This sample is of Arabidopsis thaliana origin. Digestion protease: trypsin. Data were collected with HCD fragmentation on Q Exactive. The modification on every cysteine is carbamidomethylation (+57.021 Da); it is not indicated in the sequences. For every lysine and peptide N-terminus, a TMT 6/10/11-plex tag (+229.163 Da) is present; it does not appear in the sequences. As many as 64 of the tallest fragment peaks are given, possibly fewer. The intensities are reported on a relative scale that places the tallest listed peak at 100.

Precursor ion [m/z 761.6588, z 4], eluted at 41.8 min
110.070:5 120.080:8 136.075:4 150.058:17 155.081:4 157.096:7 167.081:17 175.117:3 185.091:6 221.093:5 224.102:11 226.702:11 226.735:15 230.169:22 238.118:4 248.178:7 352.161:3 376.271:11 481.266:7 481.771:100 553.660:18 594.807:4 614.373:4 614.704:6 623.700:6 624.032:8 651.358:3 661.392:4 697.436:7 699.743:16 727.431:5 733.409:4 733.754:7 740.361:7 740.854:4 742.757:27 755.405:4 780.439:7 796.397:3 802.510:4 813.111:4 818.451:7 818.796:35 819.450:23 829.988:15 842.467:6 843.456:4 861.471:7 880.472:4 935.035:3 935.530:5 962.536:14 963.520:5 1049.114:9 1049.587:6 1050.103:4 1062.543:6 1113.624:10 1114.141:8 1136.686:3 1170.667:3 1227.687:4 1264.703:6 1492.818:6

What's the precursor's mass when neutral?
3042.606 Da, obtained as 4 × (m/z − 1.00728).

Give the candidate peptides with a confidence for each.
MKEDPELKPILDEIDAGGPSAM - almost certain, 99%

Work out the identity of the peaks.
* 150.06 = y1+
* 221.09 = y2+
* 962.54 = b4+
* 481.77 = b4++
* 594.81 = b6++
* 651.36 = b7++
* 829.99 = b8++
* 553.66 = b8+++
* 935.04 = b10++
* 623.70 = b10+++
* 661.39 = b11+++
* 1049.11 = b12++
* 699.74 = b12+++
* 1113.62 = b13++
* 742.76 = b13+++
* 780.44 = b14+++
* 1227.69 = b15++
* 818.80 = b15+++
* 842.47 = b16+++
* 861.47 = b17+++
* 880.47 = b18+++
* 155.08 = int. GP
* 157.10 = int. PS-CO
* 167.08 = int. PS-H2O
* 185.09 = int. PS
* 697.44 = int. PELK
* 230.17 = tag ion
* 624.03 = b10+++ 13C
* 935.53 = b10++ 13C
* 1114.14 = b13++ 13C

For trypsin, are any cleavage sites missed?
1 skipped, after K2.

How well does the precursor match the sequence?
A theoretical m/z of 761.6629 puts the error at -5.4 ppm.

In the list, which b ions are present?
b4, b6, b7, b8, b10, b11, b12, b13, b14, b15, b16, b17 and b18.